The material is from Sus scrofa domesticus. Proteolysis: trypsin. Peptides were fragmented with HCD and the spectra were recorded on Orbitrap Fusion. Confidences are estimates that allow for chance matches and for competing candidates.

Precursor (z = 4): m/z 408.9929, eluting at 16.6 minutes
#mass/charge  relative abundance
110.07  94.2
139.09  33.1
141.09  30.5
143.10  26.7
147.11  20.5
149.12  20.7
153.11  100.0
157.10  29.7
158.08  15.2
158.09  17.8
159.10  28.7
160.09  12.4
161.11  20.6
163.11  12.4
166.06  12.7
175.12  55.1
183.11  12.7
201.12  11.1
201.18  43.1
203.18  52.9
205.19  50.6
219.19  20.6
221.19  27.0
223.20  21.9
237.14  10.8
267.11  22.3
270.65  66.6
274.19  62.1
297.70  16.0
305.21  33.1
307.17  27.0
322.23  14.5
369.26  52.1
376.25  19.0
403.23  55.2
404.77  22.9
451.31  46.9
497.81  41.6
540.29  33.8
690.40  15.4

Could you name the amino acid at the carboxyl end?
R, arginine.

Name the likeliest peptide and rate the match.
(+304.21)-K(+304.21)AADVHEVR
ID confidence: 99%
Alternatives: none in contention

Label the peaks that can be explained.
{"y1": 175.12, "y2": 274.19, "y3": 403.23, "y4": 540.29, "y4^2": 270.65, "b4^2": 497.81, "y1-NH3": 158.09, "imm. H": 110.07}

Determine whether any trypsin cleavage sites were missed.
1 skipped, after K1.

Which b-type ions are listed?
b4.

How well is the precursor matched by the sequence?
Since the calculated m/z is 408.9965, the error works out to -8.8 ppm.